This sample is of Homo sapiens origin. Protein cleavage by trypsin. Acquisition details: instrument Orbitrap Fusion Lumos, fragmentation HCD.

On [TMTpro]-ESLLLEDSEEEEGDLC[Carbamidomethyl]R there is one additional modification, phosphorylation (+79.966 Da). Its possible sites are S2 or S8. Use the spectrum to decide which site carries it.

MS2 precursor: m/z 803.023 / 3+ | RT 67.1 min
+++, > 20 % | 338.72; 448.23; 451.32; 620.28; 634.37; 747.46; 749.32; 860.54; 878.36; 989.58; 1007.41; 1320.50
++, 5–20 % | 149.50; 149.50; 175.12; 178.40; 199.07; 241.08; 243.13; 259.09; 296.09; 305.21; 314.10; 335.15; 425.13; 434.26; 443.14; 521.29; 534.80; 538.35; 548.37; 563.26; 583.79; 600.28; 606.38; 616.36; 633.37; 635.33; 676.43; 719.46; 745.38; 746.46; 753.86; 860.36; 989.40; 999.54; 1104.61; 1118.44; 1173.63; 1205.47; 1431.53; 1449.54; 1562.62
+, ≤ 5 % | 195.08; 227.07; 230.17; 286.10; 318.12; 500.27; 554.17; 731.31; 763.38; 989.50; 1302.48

S8 is the modified position, so the peptide reads [TMTpro]-ESLLLEDS[Phospho]EEEEGDLC[Carbamidomethyl]R. The observation of b3 at 634.37, b4 at 747.46 and b5 at 860.54 is consistent with S8 and inconsistent with S2.

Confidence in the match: confident
Assignments: 175.12 = y1 | 335.15 = y2 | 448.23 = y3 | 563.26 = y4 | 620.28 = y5 | 749.32 = y6 | 878.36 = y7 | 1007.41 = y8 | 434.26 = b1 | 521.29 = b2 | 634.37 = b3 | 747.46 = b4 | 860.54 = b5 | 989.58 = b6 | 1104.61 = b7 | 318.12 = y2-NH3 | 731.31 = y6-H2O | 860.36 = y7-H2O | 989.40 = y8-H2O | 1118.44 = y9-H2O | 1205.47 = y10-H3PO4 | 1320.50 = y11-H3PO4 | 1449.54 = y12-H3PO4 | 1562.62 = y13-H3PO4 | 616.36 = b3-H2O | 1173.63 = b8-H3PO4 | 606.38 = a3 | 719.46 = a4 | 241.08 = internal EE-H2O | 243.13 = internal LE | 259.09 = internal EE | 305.21 = whole tag